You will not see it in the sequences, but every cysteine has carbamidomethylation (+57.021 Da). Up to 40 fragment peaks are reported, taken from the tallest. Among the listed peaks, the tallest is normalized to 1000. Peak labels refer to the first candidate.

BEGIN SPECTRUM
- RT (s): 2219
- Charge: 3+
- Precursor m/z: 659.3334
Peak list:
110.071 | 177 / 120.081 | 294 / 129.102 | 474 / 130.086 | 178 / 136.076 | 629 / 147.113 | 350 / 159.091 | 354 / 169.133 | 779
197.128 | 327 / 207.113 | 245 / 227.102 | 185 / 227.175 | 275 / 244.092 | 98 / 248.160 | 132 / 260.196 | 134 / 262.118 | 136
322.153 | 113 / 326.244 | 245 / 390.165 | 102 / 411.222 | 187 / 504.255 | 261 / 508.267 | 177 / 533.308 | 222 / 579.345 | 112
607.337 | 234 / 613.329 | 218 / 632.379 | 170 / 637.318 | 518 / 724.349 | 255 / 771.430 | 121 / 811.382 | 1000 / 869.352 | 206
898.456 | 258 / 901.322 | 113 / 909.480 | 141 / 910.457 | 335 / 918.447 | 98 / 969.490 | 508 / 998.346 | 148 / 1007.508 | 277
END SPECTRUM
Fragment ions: y7 at 811.382, int PV-CO at 169.133, imm(Y) at 136.076, y5 at 637.318, b9 at 969.490, y1-H2O at 129.102, imm(W) at 159.091, y1 at 147.113, y8 at 910.457, int PV at 197.128, y9 at 1007.508, y9 2+ at 504.255, b8 at 898.456, y6 at 724.349, b5 at 607.337, y3 at 411.222, int PE at 227.102, y1-NH3 at 130.086, b4 at 508.267, imm(H) at 110.071, y2 at 248.160, int PEY at 390.165
Best candidate: LWAHVYAGAPVSSPEYTK
Confidence: very strong
Mods: none
Precursor mass error: -2.8 ppm
Backbone bonds with an ion: 11 of 17
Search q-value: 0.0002
Taxon: Homo sapiens
Neutral mass: 1974.978 Da

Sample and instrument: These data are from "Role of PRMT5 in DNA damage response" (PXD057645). The sample material stems from Homo sapiens. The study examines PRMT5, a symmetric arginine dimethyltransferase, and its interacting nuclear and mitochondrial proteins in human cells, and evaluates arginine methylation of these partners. Digestion was done with trypsin. Acquisition: HCD on Orbitrap Exploris 240.